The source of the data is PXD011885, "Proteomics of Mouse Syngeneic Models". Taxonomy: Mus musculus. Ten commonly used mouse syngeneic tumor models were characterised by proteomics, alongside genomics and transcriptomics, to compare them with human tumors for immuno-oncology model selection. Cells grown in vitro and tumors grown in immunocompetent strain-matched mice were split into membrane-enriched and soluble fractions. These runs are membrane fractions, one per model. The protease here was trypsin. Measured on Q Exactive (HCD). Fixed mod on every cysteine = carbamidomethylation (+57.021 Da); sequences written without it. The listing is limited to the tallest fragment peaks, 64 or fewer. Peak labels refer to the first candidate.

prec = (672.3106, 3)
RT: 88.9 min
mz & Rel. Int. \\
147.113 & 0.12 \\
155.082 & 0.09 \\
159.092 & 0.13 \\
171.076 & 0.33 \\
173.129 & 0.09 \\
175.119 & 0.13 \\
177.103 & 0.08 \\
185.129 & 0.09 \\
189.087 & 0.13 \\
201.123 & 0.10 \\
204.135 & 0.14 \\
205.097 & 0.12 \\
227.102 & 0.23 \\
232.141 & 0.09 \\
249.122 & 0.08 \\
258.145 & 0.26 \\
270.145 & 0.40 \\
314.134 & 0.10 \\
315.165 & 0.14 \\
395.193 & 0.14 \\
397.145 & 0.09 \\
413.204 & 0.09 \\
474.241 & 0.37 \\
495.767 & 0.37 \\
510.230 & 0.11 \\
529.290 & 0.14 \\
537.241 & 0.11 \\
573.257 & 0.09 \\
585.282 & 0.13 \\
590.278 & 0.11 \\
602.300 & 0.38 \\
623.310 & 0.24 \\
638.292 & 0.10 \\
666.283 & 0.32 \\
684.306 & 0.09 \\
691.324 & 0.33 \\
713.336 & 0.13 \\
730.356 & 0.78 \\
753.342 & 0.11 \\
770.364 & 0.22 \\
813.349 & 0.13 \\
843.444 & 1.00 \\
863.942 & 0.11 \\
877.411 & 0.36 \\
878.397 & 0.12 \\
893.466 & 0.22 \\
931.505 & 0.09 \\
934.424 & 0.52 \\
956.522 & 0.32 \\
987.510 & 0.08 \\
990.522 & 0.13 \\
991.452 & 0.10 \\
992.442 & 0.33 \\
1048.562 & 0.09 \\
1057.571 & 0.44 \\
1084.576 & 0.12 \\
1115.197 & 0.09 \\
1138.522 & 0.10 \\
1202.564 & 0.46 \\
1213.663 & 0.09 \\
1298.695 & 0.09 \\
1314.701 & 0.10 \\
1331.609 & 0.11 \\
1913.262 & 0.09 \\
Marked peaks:
m/z 147.113: y_1
m/z 204.135: y_2
m/z 590.278: y_5
m/z 691.324: y_6
m/z 877.411: y_7
m/z 992.442: y_8
m/z 1202.564: y_10
m/z 1331.609: y_11
m/z 934.424: y_17^2+
m/z 205.097: b_2
m/z 684.306: b_7
m/z 813.349: b_8
m/z 1138.522: b_11
m/z 713.336: b_13^2+
m/z 315.165: y_3-18
m/z 573.257: y_5-17
m/z 177.103: a_2
m/z 159.092: imm(W)
Peptide candidates:
  FGGDGLHEPLDWTQEEGK (confidence 99%)
Modifications: none; Elemental formula: C89H127N23O31; Calculated mass: 2013.9068 Da; Intensity explained: 28%; Cleavages seen: 10 of 17; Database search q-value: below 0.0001; Protein: Pseudouridylate synthase 1 homolog (Pus1, Q9WU56); Taxon: Mus musculus
Probable second peptide in the scan: STVPESVTQQILQQNQGR/3 at m/z 671.69, with y_1 175.119, b_2 189.087, y_2 232.141, y_4 474.241, y_5 602.300, y_6 730.356, y_7 843.444, y_8 956.522